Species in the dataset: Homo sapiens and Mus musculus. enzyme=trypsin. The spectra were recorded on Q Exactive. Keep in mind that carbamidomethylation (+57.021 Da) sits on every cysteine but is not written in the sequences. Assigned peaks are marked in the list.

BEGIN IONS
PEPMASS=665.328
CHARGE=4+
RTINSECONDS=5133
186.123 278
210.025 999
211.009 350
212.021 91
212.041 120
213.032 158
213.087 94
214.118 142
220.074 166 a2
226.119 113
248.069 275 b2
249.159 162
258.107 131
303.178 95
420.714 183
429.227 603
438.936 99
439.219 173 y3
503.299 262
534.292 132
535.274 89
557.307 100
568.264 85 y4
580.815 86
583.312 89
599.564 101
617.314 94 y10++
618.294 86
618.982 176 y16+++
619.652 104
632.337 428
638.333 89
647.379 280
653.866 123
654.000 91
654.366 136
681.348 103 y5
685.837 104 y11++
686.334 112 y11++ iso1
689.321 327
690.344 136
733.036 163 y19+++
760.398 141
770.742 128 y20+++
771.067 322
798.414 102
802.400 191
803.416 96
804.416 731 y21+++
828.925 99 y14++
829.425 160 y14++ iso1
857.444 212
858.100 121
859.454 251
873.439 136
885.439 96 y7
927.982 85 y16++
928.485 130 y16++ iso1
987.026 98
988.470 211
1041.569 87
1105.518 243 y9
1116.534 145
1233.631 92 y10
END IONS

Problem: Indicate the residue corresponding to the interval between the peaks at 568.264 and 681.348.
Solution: Between the peaks lies a gap of 113.084, matching leucine or isoleucine (L/I), for which the residue mass is 113.084.

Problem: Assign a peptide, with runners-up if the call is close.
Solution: SCTLARDPTTGKHKGYGFIEYEK
Confidence in the match: 0.99
Other candidates: none

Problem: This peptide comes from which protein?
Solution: Poly(U)-binding-splicing factor PUF60 (PUF60, Q9UHX1, Homo sapiens), residues 254 to 276 (not unique: other genes encoding it, 1).

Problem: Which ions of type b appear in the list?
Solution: b2.